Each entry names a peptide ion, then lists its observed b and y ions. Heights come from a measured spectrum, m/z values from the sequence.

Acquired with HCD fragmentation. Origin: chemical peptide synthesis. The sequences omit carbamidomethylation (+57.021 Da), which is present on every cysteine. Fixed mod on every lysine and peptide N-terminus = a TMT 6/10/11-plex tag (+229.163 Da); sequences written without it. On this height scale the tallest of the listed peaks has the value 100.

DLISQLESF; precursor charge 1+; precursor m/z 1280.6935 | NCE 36
[1115.615, 3] [b8] [1028.583, 16] [b7]
[899.540, 20] [b6] [786.456, 51] [b5]
[658.397, 43] [b4] [571.365, 67] [b3]
[458.281, 100] [b2] [345.197, 82] [b1]

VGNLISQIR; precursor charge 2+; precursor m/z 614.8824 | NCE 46
[941.562, 3] [b7] [900.526, 14] [y8]
[843.505, 2] [y7] [813.503, 10] [b6]
[729.462, 4] [y6] [726.471, 17] [b5]
[616.378, 5] [y5] [613.387, 68] [b4]
[503.294, 9] [y4] [500.303, 100] [b3]
[416.262, 5] [y3] [386.260, 15] [b2]
[329.239, 20] [b1] [288.203, 9] [y2]
[175.119, 62] [y1]

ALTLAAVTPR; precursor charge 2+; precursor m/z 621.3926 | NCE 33
[970.613, 36] [b8] [941.578, 42] [y9]
[869.566, 44] [b7] [828.494, 53] [y8]
[770.497, 81] [b6] [727.446, 22] [y7]
[699.460, 53] [b5] [628.423, 44] [b4]
[614.362, 39] [y6] [543.325, 19] [y5]
[515.339, 42] [b3] [472.288, 8] [y4]
[414.291, 56] [b2] [373.219, 14] [y3]
[301.207, 100] [b1] [272.172, 47] [y2]
[175.119, 31] [y1]

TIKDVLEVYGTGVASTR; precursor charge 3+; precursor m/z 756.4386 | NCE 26
[1356.850, 2] [b8] [1351.722, 17] [y13]
[1252.653, 9] [y12] [1139.569, 14] [y11]
[1047.098, 3] [b16++] [1010.527, 18] [y10]
[996.575, 3] [b15++] [969.049, 6] [y16++]
[953.059, 9] [b14++] [917.540, 10] [b13++]
[911.458, 42] [y9] [868.006, 8] [b12++]
[839.495, 12] [b11++] [788.971, 16] [b10++]
[760.460, 53] [b9++] [748.395, 42] [y8]
[691.373, 10] [y7] [678.929, 89] [b8++]
[629.395, 76] [b7++] [590.326, 10] [y6]
[564.873, 38] [b6++] [533.304, 3] [y5]
[508.331, 36] [b5++] [458.797, 100] [b4++]
[456.233, 2] [y9++] [444.302, 1] [b2]
[434.236, 5] [y4] [401.284, 6] [b3++]
[363.199, 2] [y3] [331.218, 3] [b1]
[276.167, 2] [y2] [175.119, 9] [y1]